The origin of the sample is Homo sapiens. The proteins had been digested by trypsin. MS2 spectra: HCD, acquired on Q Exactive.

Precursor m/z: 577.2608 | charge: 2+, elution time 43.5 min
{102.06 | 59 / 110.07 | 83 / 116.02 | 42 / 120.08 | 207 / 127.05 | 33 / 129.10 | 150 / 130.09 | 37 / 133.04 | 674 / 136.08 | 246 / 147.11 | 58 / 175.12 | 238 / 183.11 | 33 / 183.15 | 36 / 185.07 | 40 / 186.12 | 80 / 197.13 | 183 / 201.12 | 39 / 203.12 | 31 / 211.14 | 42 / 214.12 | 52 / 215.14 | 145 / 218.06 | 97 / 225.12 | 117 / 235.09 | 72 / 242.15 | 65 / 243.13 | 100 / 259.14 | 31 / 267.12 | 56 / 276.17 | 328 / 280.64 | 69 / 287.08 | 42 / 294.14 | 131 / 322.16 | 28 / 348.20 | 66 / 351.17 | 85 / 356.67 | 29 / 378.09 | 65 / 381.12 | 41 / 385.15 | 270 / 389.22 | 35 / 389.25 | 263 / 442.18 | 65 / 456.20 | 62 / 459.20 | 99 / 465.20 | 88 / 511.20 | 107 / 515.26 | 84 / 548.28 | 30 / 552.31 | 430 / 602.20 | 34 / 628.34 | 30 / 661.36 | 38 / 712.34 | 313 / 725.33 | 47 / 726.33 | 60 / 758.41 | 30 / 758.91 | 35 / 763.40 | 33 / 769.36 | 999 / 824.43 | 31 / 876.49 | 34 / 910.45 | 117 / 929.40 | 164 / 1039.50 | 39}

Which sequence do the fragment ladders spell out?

Neutral precursor mass: 1152.507 Da, from m/z 577.2608 at charge 2+.

The y series is read from the C-terminus and starts from water plus a proton (19.018):
y1 175.12: +156.10 = R
y2 276.17: +101.05 = T
y3 389.25: +113.08 = L/I
y4 552.31: +163.06 = Y
y5 712.34: +160.03 = C(+57.02)
y6 769.36: +57.02 = G
y7 929.40: +160.04 = C(+57.02)
From the last y ion to the whole peptide (MH+): 224.11 = an unresolved gap

b series, read from the N-terminus, starting from a proton (1.007):
b? 225.12: +224.11 = an unresolved gap
b? 385.15: +160.03 = C(+57.02)
b? 442.18: +57.03 = G
b? 602.20: +160.02 = C(+57.02)

Result: [224.11]C(+57.02)GC(+57.02)YLTR, incomplete where a mass is shown. L is written for L/I.

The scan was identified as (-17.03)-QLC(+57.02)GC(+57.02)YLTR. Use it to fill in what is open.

(-17.03)-QL accounts for the 224.11 gap (calc. 224.116).
Whole peptide: calculated 1152.506 Da, measured 1152.507.

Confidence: 0.99
Peak assignments: [(175.12, "y1"), (276.17, "y2"), (389.25, "y3"), (552.31, "y4"), (712.34, "y5"), (356.67, "y5++"), (769.36, "y6"), (929.40, "y7"), (465.20, "y7++"), (225.12, "b2"), (385.15, "b3"), (442.18, "b4"), (602.20, "b5"), (259.14, "y2-NH3"), (456.20, "y7-H2O++"), (197.13, "a2"), (215.14, "internal LT"), (218.06, "internal C(+57.02)G"), (378.09, "internal C(+57.02)GC(+57.02)"), (381.12, "internal GC(+57.02)Y"), (133.04, "imm(C(cam))"), (136.08, "imm(Y)")]